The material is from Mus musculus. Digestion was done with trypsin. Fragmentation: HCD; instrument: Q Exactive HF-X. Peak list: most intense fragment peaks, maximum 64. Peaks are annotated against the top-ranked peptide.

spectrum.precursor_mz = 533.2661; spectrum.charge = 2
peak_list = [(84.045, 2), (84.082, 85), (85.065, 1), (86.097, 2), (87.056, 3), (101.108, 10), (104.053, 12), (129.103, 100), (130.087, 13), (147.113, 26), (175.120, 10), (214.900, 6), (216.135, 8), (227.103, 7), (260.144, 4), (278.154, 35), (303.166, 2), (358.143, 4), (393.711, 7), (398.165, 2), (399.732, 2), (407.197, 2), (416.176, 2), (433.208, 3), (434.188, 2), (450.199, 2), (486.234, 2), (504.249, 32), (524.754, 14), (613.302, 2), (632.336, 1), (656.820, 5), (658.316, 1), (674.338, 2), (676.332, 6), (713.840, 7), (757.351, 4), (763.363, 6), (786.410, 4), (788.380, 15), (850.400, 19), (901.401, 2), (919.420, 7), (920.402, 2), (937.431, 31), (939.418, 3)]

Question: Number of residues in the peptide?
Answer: Length: 10 residues.

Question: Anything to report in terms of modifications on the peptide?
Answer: None to report.

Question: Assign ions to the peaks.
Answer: 147.113 y1 +K | 278.154 y2 +M | 407.197 y3 +E | 504.249 y4 +P | 676.332 y6 +TA | 763.363 y7 +S | 850.400 y8 +S | 937.431 y9 +S | 216.135 b2 +KS | 303.166 b3 +S | 788.380 b8 | 919.420 b9 +M | 129.103 y1-H2O | 130.087 y1-NH3 | 260.144 y2-H2O | 486.234 y4-H2O | 920.402 y9-NH3 | 101.108 a1 | 524.754 prec-NH3^2 | 227.103 int PE | 358.143 int PEM | 84.045 Imm-E-H2O | 84.082 Imm-K-NH3 | 104.053 Imm-M

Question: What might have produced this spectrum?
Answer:
  KSSSTAPEMK 0.99

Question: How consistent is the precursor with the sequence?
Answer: m/z calculated: 533.2659. Resulting error: +0.4 ppm.